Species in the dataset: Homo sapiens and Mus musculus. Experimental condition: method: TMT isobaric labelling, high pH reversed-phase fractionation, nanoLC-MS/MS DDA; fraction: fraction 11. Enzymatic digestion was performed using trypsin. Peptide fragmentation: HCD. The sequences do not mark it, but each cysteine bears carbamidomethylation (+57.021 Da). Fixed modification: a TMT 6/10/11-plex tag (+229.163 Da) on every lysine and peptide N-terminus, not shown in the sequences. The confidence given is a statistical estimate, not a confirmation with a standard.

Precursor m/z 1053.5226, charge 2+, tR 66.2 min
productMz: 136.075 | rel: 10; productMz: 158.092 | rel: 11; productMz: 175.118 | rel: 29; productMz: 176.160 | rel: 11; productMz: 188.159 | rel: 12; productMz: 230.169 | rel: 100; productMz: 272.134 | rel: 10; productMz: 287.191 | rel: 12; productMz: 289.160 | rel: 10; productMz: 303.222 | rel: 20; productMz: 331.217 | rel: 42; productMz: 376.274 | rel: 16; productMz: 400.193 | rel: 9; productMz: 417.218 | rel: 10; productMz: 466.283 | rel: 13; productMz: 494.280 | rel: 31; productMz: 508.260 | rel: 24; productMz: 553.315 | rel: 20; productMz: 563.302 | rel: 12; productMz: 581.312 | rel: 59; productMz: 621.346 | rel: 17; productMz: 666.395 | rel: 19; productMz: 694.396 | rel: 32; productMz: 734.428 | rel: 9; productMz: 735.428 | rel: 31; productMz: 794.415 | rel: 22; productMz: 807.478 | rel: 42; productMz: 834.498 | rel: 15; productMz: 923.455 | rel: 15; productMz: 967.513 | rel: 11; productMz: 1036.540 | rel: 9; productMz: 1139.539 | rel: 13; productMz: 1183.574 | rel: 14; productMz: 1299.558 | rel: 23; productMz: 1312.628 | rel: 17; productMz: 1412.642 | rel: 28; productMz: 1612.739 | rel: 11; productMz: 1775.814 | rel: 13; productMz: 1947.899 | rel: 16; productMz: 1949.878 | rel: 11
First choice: TYSILCSEEYTIQNR (confidence 99%)
Modified residues: only the fixed ones; Elemental formula: C88[13C]4H145N22[15N]O31S; Monoisotopic mass: 2105.0302 Da; Bonds covered: 11 of 14; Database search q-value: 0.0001; Residues whose order the peaks leave open: S7-E8, Y10-I12
Fragment assignments: 136.075 [imm Y] | 158.092 [y_1-NH3+] | 175.118 [y_1+] | 230.169 [cleaved tag] | 272.134 [y_2-NH3+] | 289.160 [y_2+] | 303.222 [a_1+] | 331.217 [b_1+] | 400.193 [y_3-NH3+] | 417.218 [y_3+] | 466.283 [a_2+] | 494.280 [b_2+] | 553.315 [a_3+] | 563.302 [b_3-H2O+] | 581.312 [b_3+] | 694.396 [b_4+] | 794.415 [y_6+] | 807.478 [b_5+] | 923.455 [y_7+] | 967.513 [b_6+] | 1036.540 [b_7-H2O+] | 1139.539 [y_9+] | 1183.574 [b_8+] | 1299.558 [y_10+] | 1312.628 [b_9+] | 1412.642 [y_11+] | 1612.739 [y_13+] | 1775.814 [y_14+]